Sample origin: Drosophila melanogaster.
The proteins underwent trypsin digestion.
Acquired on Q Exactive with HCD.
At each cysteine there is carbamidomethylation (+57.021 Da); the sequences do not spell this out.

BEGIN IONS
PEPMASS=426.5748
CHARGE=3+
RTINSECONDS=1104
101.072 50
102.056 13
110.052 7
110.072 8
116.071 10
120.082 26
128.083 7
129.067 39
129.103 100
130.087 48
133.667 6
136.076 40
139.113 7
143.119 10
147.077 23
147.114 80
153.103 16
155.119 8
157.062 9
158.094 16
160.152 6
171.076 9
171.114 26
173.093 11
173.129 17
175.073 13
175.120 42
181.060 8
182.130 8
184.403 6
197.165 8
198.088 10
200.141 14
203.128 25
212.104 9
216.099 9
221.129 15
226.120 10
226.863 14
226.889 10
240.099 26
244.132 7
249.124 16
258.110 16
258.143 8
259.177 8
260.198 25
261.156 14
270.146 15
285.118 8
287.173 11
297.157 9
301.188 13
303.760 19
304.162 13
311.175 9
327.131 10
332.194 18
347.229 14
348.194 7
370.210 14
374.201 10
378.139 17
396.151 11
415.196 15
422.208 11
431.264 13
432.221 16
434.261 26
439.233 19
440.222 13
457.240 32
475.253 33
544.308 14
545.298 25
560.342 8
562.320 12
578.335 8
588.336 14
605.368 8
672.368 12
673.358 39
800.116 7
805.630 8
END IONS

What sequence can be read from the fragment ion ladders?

Precursor m/z 426.5748, charge 3+, neutral mass 1276.703 Da.

y series, C-terminal residue first, counted from water plus a proton (19.018):
y1 147.114: +128.096 = K
y2 260.198: +113.084 = L/I
y3 347.229: +87.031 = S
y4 434.261: +87.032 = S
y5 562.320: +128.059 = Q
Mass difference, last y ion to MH+: 715.39 = unidentified residues

b series, read from the N-terminus, starting from a proton (1.007):
b2 200.141: +199.134 = a gap that fits A + K (order open)
b3 301.188: +101.047 = T
b5 475.253: +174.065 = maybe S + S
b6 588.336: +113.083 = L/I

Given the precursor mass, the b ion at 588.336 and the y ion at 562.320 break bonds that are 128.06 apart: Q

Putting the steps together: [gap 199.134]T[gap 174.065]LQQSSLK. This is not a full sequence. Any L could be I.

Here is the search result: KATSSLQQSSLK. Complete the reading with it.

The gap of 199.134 is KA, calculated 199.132.
The gap of 174.065 is SS, calculated 174.064.
The peptide's calculated mass is 1276.699 Da.

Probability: 99%
Ions assigned: y1-H2O (129.103), y1 (147.114), immonium Q (101.072), y1-NH3 (130.087), y6-NH3 (673.358), b5 (475.253), b5-H2O (457.240), y4 (434.261), y5-NH3 (545.298), y2 (260.198), y3 (347.229), y5-H2O (544.308), b2 (200.141), b4-H2O (370.210), b6 (588.336), b3 (301.188), y5 (562.320), y6-H2O (672.368), a6 (560.342), b2-H2O (182.130)